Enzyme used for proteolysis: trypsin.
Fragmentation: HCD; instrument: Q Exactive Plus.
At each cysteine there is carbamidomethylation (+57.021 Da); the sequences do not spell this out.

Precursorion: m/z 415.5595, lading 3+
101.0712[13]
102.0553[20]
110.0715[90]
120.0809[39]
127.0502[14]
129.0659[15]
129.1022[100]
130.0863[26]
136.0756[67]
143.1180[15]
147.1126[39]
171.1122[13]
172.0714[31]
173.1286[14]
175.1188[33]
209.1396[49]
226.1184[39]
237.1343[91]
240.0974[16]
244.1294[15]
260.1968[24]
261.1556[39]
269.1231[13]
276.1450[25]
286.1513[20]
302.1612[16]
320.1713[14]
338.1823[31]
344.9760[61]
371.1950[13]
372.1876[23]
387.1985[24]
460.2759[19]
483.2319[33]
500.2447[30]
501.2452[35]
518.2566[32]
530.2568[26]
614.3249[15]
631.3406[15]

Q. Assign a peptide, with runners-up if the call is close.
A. HVTYLIEQNK
Assignment confidence: 99%
Could also be: -

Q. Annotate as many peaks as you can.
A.
147.11	y1
261.16	y2
518.26	y4
631.34	y5
237.13	b2
338.18	b3
501.25	b4
614.32	b5
129.10	y1-18
130.09	y1-17
244.13	y2-17
372.19	y3-17
500.24	y4-18
320.17	b3-18
483.23	b4-18
209.14	a2
371.20	int. IEQ
101.07	Q immonium
102.06	E immonium
110.07	H immonium
136.08	Y immonium

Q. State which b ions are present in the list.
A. b2, b3, b4 and b5.

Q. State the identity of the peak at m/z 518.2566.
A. That's y4 at m/z 518.2566, in other words the last 4 residues (EQNK), charge 1+.